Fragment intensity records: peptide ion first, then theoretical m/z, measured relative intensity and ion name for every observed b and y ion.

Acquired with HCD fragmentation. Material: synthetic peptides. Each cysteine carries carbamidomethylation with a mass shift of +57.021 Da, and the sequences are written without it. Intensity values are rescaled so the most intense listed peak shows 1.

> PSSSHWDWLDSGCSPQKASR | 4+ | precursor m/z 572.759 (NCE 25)
175.119;0.02 (y1+)
185.092;0.04 (b2+)
248.611;0.02 (b5++)
262.151;0.01 (y2+)
333.188;0.02 (y3+)
341.651;0.10 (b6++)
343.701;0.07 (y6++)
359.842;0.01 (y10+++)
387.217;0.02 (y7++)
398.184;0.01 (y11+++)
399.164;0.27 (b7++)
435.879;0.02 (y12+++)
461.283;0.01 (y4+)
467.232;0.01 (y8++)
492.204;0.25 (b8++)
495.743;0.12 (y9++)
496.215;0.13 (b5+)
497.905;0.03 (y13+++)
536.247;0.02 (y14+++)
539.259;0.35 (y10++)
548.746;0.15 (b9++)
596.772;1.00 (y11++)
598.274;0.07 (y15+++)
606.259;0.15 (b10++)
643.960;0.04 (y16+++)
653.314;0.42 (y12++)
682.294;0.02 (b6+)
686.394;0.06 (y6+)
701.982;0.16 (y18+++)
730.992;0.45 (y19+++)
746.354;0.25 (y13++)
797.321;0.08 (b7+)
803.868;0.15 (y14++)
896.907;0.03 (y15++)
983.401;0.07 (b8+)

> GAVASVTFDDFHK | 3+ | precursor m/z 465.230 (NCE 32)
129.066;0.18 (b2+)
147.113;0.10 (y1+)
228.134;0.17 (b3+)
284.172;0.26 (y2+)
404.685;0.07 (y6++)
431.240;0.16 (y3+)
455.209;0.18 (y7++)
504.743;0.06 (y8++)
546.267;0.13 (y4+)
548.259;0.07 (y9++)
583.777;0.08 (y10++)
661.294;0.33 (y5+)
808.362;0.44 (y6+)
909.410;1.00 (y7+)
1008.479;0.10 (y8+)
1095.510;0.13 (y9+)
1166.548;0.02 (y10+)

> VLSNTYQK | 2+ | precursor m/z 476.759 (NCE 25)
147.113;0.03 (y1+)
213.160;0.26 (b2+)
275.171;0.02 (y2+)
300.192;0.02 (b3+)
370.682;0.01 (y6++)
414.235;0.01 (b4+)
427.224;0.05 (y7++)
438.235;0.02 (y3+)
515.282;0.01 (b5+)
539.282;0.03 (y4+)
653.325;0.06 (y5+)
740.357;1.00 (y6+)
806.404;0.01 (b7+)
853.441;0.19 (y7+)

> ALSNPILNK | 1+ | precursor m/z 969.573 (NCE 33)
147.113;0.06 (y1+)
185.128;0.28 (b2+)
261.156;0.33 (y2+)
272.160;0.09 (b3+)
374.240;0.52 (y3+)
386.203;0.34 (b4+)
483.256;0.50 (b5+)
487.324;0.04 (y4+)
584.377;1.00 (y5+)
596.340;0.26 (b6+)
698.420;0.10 (y6+)
709.424;0.13 (b7+)
785.452;0.14 (y7+)
823.467;0.03 (b8+)

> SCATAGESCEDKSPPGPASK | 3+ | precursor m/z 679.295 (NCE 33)
147.113;0.11 (y1+)
234.145;0.14 (y2+)
248.070;0.92 (b2+)
319.107;0.37 (b3+)
327.184;0.05 (y7++)
402.235;0.17 (y4+)
420.155;0.10 (b4+)
459.256;0.13 (y5+)
556.309;0.26 (y6+)
636.798;0.09 (y12++)
653.362;1.00 (y7+)
680.314;0.59 (y13++)
740.394;0.30 (y8+)
744.835;0.11 (y14++)
773.346;0.76 (y15++)
808.865;0.81 (y16++)
859.388;0.84 (y17++)
868.489;0.18 (y9+)
894.907;0.91 (y18++)
983.516;0.11 (y10+)
1112.558;0.10 (y11+)
1272.589;0.08 (y12+)
1359.621;0.13 (y13+)

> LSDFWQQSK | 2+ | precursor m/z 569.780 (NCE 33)
147.113;0.08 (y1+)
201.123;0.44 (b2+)
234.145;0.19 (y2+)
316.150;0.37 (b3+)
338.674;0.01 (y5++)
362.203;0.33 (y3+)
412.208;0.05 (y6++)
463.219;0.04 (b4+)
490.262;0.36 (y4+)
649.298;0.06 (b5+)
676.341;0.77 (y5+)
777.357;0.01 (b6+)
823.410;0.50 (y6+)
938.437;0.90 (y7+)
1025.469;1.00 (y8+)

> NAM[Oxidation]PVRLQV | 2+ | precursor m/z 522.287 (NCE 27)
118.086;0.02 (y1+)
186.087;0.10 (b2+)
246.145;0.01 (y2+)
333.123;0.21 (b3+)
343.176;0.01 (b6++)
356.229;0.07 (y6++)
359.229;0.01 (y3+)
399.718;0.01 (b7++)
429.747;0.18 (y7++)
430.175;0.01 (b4+)
463.747;0.03 (b8++)
465.266;0.02 (y8++)
515.330;0.06 (y4+)
529.244;0.01 (b5+)
614.398;0.02 (y5+)
685.345;0.02 (b6+)
711.451;1.00 (y6+)
798.429;0.02 (b7+)
858.487;0.15 (y7+)
926.488;0.02 (b8+)
929.524;0.01 (y8+)

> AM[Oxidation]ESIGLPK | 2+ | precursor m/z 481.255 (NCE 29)
147.113;0.09 (y1+)
219.080;0.29 (b2+)
244.166;1.00 (y2+)
348.122;0.08 (b3+)
357.250;0.04 (y3+)
414.271;0.18 (y4+)
435.154;0.03 (b4+)
445.736;0.15 (y8++)
527.355;0.10 (y5+)
548.238;0.01 (b5+)
605.260;0.03 (b6+)
614.387;0.31 (y6+)
718.344;0.01 (b7+)
743.430;0.86 (y7+)
890.465;0.03 (y8+)

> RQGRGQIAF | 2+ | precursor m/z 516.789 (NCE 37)
166.086;1.00 (y1+)
237.123;0.59 (y2+)
249.648;0.27 (b4++)
278.159;0.31 (b5++)
285.167;0.12 (b2+)
342.188;0.60 (b3+)
398.730;0.26 (b7++)
434.249;0.53 (b8++)
498.290;0.07 (b4+)
555.311;0.49 (b5+)
683.370;0.04 (b6+)
691.389;0.04 (y6+)
748.410;0.35 (y7+)
796.454;0.04 (b7+)
876.469;0.56 (y8+)

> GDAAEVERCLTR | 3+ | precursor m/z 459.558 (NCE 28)
173.056;0.13 (b2+)
175.119;0.03 (y1+)
244.093;0.11 (b3+)
276.167;0.01 (y2+)
315.130;0.02 (b4+)
353.195;0.04 (y5++)
389.251;0.01 (y3+)
417.716;0.07 (y6++)
444.173;0.01 (b5+)
467.250;0.29 (y7++)
531.772;0.85 (y8++)
549.281;0.03 (y4+)
567.290;0.89 (y9++)
602.809;1.00 (y10++)
660.322;0.01 (y11++)

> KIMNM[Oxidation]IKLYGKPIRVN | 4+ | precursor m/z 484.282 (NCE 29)
133.061;0.42 (y1+)
232.129;0.01 (y2+)
242.186;0.05 (b2+)
299.687;0.95 (y5++)
317.656;0.02 (b5++)
363.735;0.02 (y6++)
373.227;0.03 (b3+)
388.230;0.05 (y3+)
392.245;0.01 (y7++)
446.254;0.05 (b11+++)
473.777;0.05 (y8++)
487.270;0.04 (b4+)
494.788;0.03 (b8++)
501.314;0.15 (y4+)
516.300;0.03 (b13+++)
521.301;0.05 (y13+++)
530.319;0.10 (y9++)
564.981;0.33 (y14+++)
576.319;0.06 (b9++)
594.367;0.07 (y10++)
598.367;1.00 (y5+)
602.676;0.28 (y15+++)
604.830;0.10 (b10++)
634.305;0.03 (b5+)
650.909;0.03 (y11++)
747.389;0.09 (b6+)
781.448;0.08 (y13++)
846.968;0.03 (y14++)